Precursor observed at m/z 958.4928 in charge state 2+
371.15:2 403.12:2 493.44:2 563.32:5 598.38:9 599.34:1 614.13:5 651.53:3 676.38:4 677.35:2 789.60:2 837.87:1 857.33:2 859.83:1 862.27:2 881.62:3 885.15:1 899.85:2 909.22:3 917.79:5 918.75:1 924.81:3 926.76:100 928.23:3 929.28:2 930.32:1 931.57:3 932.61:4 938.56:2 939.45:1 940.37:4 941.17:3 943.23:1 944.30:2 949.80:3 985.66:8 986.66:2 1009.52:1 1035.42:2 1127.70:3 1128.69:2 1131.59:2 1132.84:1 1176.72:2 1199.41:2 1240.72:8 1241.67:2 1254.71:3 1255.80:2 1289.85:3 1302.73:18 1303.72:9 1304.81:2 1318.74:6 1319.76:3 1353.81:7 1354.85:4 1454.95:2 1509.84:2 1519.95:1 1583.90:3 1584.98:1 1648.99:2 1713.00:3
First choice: VRDVQPGEM(+15.99)VIITEEGK
Match probability: 0.99
Molecular formula: C81H138N22O29S
Error: -0.5 ppm
Share of listed intensity explained: 25%
Bonds covered: 9 of 16
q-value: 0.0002
Fragment ions: 563.32 is y5 | 598.38 is b5 | 599.34 is b5 M+1 | 676.38 is y6 | 789.60 is y7 | 881.62 is b8 | 909.22 is y16 2+ | 949.80 is parent-H2O 2+ | 1127.70 is b10 | 1128.69 is b10 M+1 | 1240.72 is b11 | 1241.67 is b11 M+1 | 1318.74 is y12 | 1319.76 is y12 M+1 | 1353.81 is b12 | 1354.85 is b12 M+1 | 1454.95 is b13 | 1583.90 is b14 | 1584.98 is b14 M+1 | 1713.00 is b15

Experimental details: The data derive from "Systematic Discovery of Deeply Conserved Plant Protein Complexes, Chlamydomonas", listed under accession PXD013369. Origin (species): Chlamydomonas reinhardtii. Conditions of this sample: run type: fraction series; strain: UTEX 2337 (cell wall-less); material: whole cells; extract: nuclear extract (CelLytic PN kit); method: size exclusion fractionation (BioSep-SEC-s4000), Orbitrap Fusion; fraction: 27. The enzyme used for digestion was trypsin. Fragment m/z values are accurate only to about 0.5.